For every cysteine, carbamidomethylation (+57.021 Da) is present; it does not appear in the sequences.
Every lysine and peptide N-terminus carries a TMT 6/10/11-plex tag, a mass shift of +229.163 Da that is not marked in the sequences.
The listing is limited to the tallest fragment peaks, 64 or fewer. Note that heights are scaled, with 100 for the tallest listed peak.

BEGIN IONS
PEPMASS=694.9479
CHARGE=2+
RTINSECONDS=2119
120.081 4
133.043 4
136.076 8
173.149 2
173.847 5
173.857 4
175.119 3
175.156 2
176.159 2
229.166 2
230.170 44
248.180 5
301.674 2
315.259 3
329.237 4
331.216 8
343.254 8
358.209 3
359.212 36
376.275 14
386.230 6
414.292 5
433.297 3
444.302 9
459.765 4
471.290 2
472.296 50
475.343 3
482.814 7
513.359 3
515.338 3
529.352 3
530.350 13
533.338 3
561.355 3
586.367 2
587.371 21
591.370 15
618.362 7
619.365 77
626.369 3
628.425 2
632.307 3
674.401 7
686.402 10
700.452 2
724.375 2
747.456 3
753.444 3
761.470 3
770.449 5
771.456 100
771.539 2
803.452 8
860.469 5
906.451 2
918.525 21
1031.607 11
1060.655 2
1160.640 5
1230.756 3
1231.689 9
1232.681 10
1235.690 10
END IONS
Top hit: VTVLSVQGK (fairly confident)
Modifications: only the fixed ones; Precursor error: +0.6 ppm; Share of listed intensity explained: 12%; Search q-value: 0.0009; From protein: Translational regulator CsrA (csrA, A0A6P1ZGM1); Protein positions: 20-28; Organism: Oceanidesulfovibrio marinus; Order not shown by the fragments: T2-V3, S5-V6
Labelled peaks: intact tag 230.17, b1 329.24, y1 376.28, y2 433.30, b3 529.35, y3 561.36, y5 747.46, y8 1060.66

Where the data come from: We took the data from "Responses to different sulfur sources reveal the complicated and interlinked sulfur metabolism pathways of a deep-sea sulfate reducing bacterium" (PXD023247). The sample was prepared from Oceanidesulfovibrio marinus. Sample conditions: run type: fraction series; strain: CS1; material: cells. The protease here was trypsin. The peptide ions were fragmented by HCD; the mass spectrometer was Q Exactive Plus.